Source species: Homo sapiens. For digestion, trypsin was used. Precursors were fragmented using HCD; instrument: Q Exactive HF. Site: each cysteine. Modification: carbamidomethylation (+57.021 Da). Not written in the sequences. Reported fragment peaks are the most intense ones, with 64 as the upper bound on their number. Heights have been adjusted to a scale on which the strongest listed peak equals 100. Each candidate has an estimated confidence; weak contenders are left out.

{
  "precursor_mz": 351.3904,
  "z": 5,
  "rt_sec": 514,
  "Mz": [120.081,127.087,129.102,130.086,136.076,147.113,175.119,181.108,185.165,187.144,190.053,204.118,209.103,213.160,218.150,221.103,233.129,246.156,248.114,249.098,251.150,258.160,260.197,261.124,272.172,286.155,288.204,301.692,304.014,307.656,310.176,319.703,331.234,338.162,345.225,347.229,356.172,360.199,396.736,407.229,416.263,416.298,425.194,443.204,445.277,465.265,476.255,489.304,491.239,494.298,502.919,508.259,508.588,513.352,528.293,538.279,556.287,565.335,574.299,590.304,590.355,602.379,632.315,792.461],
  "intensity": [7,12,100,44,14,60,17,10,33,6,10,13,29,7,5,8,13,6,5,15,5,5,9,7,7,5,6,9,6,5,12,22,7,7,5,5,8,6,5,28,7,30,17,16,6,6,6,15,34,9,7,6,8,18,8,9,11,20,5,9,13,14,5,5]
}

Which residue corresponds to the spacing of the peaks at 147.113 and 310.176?
Observed 163.063, residue mass 163.063, matched to tyrosine (Y).

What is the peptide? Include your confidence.
VIQHQSMHSGLKPYK
Probability: 99%

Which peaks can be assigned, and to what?
129.102 → y1-H2O
147.113 → y1
130.086 → y1-NH3
185.165 → a2
407.229 → y3
136.076 → immonium Y
204.118 → y3++
310.176 → y2
213.160 → b2
465.265 → y8++
792.461 → y7
574.299 → y10++
396.736 → y7++

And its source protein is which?
Zinc finger protein 840 (ZNF840P, A6NDX5), residues 222 to 236.

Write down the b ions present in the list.
b2.

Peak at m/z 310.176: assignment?
The m/z 310.176 peak is y2, meaning the last 2 residues (YK), charge 1+.

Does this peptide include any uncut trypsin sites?
No site was missed.